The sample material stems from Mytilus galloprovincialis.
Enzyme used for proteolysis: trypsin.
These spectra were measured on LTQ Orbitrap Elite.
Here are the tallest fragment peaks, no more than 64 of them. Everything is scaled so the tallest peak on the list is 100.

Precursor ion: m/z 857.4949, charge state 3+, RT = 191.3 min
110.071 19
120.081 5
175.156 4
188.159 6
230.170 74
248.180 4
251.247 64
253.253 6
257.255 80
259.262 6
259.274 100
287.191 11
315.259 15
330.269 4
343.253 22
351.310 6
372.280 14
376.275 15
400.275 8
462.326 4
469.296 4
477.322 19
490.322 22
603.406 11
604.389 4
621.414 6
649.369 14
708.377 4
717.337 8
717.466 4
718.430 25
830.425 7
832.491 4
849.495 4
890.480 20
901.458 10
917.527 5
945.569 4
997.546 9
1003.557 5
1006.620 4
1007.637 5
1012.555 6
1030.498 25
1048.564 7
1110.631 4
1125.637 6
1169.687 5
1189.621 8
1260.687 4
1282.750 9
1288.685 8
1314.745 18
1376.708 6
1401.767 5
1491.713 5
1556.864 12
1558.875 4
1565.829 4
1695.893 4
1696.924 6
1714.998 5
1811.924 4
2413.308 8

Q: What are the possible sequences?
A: (tmt)-LFLN(deam)GDLEGVLYK(tmt)GDTK(tmt)
Match confidence: almost certain, 98%
Also possible: n/a

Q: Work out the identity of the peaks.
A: Imm-F (120.081); cleaved tag (230.170); a1 (315.259); b1 (343.253); y1 (376.275); a2 (462.326); y2 (477.322); b2 (490.322); b3 (603.406); y4 (649.369); b4 (718.430); y11-17^2+ (832.491); b6 (890.480); b7 (1003.557); y5 (1006.620); y6 (1169.687); b9 (1189.621); b10 (1288.685); b11 (1401.767)

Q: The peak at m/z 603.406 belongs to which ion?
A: Ion b3 is the peak at m/z 603.406: the first 3 residues (LFL), charge 1+.

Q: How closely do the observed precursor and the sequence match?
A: Theoretical m/z = 857.4943, thus error = +0.7 ppm.